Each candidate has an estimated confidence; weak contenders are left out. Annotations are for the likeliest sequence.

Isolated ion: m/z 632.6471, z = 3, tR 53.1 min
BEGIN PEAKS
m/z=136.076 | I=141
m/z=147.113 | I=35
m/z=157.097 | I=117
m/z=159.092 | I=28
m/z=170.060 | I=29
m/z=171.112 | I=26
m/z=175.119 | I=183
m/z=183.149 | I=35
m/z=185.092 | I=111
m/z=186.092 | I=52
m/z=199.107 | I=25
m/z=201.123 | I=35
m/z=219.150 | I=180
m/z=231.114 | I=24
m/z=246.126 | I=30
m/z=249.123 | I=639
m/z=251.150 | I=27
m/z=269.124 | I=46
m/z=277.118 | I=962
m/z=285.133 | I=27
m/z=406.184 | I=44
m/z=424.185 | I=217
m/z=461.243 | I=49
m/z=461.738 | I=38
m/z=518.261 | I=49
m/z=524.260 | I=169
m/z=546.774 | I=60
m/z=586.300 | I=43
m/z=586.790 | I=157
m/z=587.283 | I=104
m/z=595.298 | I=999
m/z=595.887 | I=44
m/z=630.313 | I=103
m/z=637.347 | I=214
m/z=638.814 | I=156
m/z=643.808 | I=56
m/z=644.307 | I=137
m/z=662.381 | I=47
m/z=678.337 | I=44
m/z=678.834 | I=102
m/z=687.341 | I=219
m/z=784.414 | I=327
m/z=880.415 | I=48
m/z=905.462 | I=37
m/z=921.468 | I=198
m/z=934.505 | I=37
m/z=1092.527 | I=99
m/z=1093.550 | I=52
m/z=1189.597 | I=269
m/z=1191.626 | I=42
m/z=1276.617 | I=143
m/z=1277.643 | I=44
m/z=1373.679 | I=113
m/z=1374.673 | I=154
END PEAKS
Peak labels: immonium Y at 136.076 | int(PS-CO) at 157.097 | immonium W at 159.092 | y1 at 175.119 | int(PS) at 185.092 | a2 at 249.123 | int(PGN) at 269.124 | b2 at 277.118 | int(HF) at 285.133 | b3-H2O at 406.184 | b3 at 424.185 | y6++ at 461.243 | y7++ at 518.261 | y3 at 524.260 | y8++ at 546.774 | y9-NH3++ at 586.790 | y9++ at 595.298 | y10-NH3++ at 630.313 | y4 at 637.347 | y10++ at 638.814 | y11-NH3++ at 678.834 | y11++ at 687.341 | y5 at 784.414 | y6 at 921.468 | y8 at 1092.527 | y9 at 1189.597 | y10 at 1276.617 | y11 at 1373.679 | y11 isotope at 1374.673
What it could be:
* FEFVPSPGNHFIWYR (prob. 99%)
Calculated monoisotopic mass: 1894.9155 Da; Precursor error: +2.1 ppm; Intensity explained: 83%; Protein match: Mitochondrial chaperone BCS1 (BCS1L, Q9Y276); Neutral mass: 1894.919 Da

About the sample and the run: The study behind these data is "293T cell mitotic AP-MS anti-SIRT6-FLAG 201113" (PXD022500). The specimen is from Homo sapiens. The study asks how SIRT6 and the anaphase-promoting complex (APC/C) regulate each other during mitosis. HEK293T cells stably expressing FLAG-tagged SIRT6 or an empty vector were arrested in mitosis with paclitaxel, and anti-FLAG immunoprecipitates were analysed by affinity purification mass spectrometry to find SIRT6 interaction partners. Recorded for this sample: strain: HEK293T; material: cells; treatment: paclitaxel (mitotic arrest); time: mitosis; medium: DMEM with 10% fetal bovine serum; extract: anti-FLAG immunoprecipitation, in-gel digest. The proteins were cleaved with trypsin. MS/MS on Q Exactive HF, fragmentation by HCD.